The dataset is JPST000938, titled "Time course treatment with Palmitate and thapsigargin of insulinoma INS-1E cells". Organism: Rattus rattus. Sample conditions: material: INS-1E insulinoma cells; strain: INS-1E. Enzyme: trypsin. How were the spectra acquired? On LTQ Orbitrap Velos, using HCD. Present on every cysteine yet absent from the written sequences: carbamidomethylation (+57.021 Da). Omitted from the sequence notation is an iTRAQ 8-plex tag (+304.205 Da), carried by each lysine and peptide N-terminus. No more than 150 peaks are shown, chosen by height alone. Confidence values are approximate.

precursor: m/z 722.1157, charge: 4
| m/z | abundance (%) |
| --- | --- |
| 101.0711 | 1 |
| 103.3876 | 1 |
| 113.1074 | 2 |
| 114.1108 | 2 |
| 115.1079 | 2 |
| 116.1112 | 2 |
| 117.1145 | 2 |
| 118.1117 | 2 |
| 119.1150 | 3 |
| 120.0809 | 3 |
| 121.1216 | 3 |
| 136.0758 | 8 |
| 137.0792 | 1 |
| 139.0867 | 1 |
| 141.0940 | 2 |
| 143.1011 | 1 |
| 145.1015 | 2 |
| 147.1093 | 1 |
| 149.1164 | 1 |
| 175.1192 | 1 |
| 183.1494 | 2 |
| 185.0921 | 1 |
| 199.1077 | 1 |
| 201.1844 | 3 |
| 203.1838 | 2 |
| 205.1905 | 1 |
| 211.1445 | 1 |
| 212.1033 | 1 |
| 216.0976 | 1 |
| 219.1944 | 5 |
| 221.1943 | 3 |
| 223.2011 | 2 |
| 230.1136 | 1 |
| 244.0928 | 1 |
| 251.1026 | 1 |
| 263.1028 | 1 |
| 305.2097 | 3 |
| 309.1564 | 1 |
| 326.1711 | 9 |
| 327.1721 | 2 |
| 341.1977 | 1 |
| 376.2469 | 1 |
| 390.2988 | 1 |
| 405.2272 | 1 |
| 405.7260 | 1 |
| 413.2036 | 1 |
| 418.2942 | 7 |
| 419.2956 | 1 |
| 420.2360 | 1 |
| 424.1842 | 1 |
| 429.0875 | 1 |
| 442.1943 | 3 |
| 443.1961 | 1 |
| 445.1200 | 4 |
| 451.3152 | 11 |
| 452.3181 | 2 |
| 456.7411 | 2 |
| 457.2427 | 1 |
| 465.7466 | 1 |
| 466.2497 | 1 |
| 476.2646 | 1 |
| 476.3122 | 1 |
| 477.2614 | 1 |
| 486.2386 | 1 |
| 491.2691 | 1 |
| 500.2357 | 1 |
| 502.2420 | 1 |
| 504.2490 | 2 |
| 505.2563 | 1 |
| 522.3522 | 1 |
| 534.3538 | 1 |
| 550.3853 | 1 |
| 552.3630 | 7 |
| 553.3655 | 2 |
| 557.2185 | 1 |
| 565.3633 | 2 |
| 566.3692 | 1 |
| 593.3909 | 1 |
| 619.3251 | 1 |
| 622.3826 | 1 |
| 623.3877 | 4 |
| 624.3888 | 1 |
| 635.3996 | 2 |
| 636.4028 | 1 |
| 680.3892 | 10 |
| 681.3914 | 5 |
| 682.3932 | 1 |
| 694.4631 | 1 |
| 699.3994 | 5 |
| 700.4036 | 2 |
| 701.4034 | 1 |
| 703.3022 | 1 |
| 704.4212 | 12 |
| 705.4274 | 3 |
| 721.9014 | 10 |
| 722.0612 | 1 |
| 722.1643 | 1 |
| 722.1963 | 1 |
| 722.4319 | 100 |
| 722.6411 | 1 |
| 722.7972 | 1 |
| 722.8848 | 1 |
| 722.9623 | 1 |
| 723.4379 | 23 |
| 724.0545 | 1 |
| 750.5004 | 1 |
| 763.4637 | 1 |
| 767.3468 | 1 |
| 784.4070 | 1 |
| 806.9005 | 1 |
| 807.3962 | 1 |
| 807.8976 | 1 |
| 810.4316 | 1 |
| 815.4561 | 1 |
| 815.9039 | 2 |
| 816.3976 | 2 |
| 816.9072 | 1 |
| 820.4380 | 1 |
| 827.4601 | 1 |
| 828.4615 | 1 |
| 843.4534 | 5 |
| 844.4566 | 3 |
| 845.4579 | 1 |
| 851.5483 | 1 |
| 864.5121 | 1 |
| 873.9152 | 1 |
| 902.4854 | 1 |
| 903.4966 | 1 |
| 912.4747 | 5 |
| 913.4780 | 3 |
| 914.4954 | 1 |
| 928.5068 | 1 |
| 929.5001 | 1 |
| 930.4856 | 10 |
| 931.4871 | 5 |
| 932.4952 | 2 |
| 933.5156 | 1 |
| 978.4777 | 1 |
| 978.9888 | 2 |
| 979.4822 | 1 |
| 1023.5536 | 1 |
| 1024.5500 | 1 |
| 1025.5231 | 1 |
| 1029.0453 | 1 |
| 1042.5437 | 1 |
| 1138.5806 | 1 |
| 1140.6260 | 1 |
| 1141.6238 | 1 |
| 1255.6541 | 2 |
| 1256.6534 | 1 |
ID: IFDYSPLDPTQDFNTQM[+15.9949]TK [0.99]
Modified residues: oxidation on M17
Error: -2.7 ppm
Bond coverage: 13 of 18
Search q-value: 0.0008
Neutral mass: 2884.434 Da
Order taken from the database: P6-L7, P9-F13
Peak assignments: 451.32 y1, 680.39 b3, 930.49 b5, 326.17 int(PLD), 136.08 imm(Y), 418.29 b1, 552.36 y2, 931.49 b5 isotope, 912.47 b5-18, 681.39 y3-18, 843.45 b4, 699.40 y3, 305.21 intact tag, 442.19 int(DPTQ), 913.48 b5-18 isotope, 121.12 tag reporter, 844.46 b4 isotope, 119.12 tag reporter, 565.36 b2, 116.11 tag reporter, 635.40 y3-64, 114.11 tag reporter, 183.15 int(PL-28), 118.11 tag reporter, 117.11 tag reporter, 115.11 tag reporter, 327.17 int(PLD) isotope, 815.90 y11^2, 113.11 tag reporter, 452.32 y1 isotope, 978.99 y14^2 isotope, 816.40 y11^2 isotope, 553.37 y2 isotope, 700.40 y3 isotope, 1255.65 b8, 932.50 b5 2nd isotope, 413.20 int(SPLD), 979.48 y14^2 2nd isotope, 341.20 y3-18^2, 419.30 b1 isotope, 978.48 y14^2, 230.11 int(TQ), 864.51 y5-64, 682.39 y3-18 isotope, 902.49 a5, 928.51 y5, 211.14 int(PL), 816.91 y11^2 2nd isotope, 815.46 a4, 1256.65 b8 isotope, 263.10 int(FD), 405.23 y4-18^2, 827.46 y4, 807.40 y11-18^2 isotope, 806.90 y11-18^2, 807.90 y11-18^2 2nd isotope, 443.20 int(DPTQ) isotope, 703.30 int(PTQDFN), 929.50 y5 isotope, 101.07 imm(Q), 251.10 int(YS), 185.09 int(SP), 1141.62 b7 isotope, 810.43 y4-17, 199.11 int(PT), 636.40 y3-64 isotope, 216.10 int(NT), 903.50 a5 isotope, 244.09 int(QD), 1140.63 b7, 566.37 b2 isotope, 137.08 imm(Y) isotope, 212.10 int(TQ-18), 534.35 y2-18, 390.30 a1, 1042.54 y6, 828.46 y4 isotope, 763.46 y4-64, 701.40 y3 2nd isotope, 405.73 y4-18^2 isotope, 914.50 b5-18 2nd isotope, 1025.52 y6-17, 845.46 b4 2nd isotope